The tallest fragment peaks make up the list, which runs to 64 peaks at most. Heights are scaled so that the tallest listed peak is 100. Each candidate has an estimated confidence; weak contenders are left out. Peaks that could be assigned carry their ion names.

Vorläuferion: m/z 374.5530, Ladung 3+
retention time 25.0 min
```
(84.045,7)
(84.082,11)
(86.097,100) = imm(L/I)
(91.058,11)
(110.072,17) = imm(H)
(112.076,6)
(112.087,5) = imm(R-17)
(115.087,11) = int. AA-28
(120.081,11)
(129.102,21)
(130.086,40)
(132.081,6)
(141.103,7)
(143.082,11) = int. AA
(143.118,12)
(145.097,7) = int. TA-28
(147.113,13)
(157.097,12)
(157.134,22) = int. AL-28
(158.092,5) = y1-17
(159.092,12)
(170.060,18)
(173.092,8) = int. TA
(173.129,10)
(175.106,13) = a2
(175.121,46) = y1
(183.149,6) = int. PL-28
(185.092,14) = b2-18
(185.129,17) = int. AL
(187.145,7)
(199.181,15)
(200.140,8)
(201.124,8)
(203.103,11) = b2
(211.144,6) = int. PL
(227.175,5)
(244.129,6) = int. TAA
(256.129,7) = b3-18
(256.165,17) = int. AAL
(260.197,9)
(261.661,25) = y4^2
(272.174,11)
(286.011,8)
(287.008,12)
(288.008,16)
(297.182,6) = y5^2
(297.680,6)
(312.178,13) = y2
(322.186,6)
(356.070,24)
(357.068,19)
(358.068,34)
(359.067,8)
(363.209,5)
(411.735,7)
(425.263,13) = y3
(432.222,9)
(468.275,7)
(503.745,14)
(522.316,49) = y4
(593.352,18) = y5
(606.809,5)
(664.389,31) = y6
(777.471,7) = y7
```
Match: TTAALAAPLHR
Posterior probability: 0.99
Competing matches: n/a
Modified residues: none
Chemical formula: C49H84N16O14
Theoretical neutral mass: 1120.6353 Da
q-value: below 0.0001
From protein: Acyl-CoA dehydrogenase (FRAAL0379, Q0RTP3)
Residues: 122-132
Stretches of unproven order: none

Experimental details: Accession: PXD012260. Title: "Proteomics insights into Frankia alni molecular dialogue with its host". Sample source (organism): Frankia alni ACN14a. Sample conditions: strain: ACN14a. Digestion of the proteins employed trypsin. The instrument used was Q Exactive.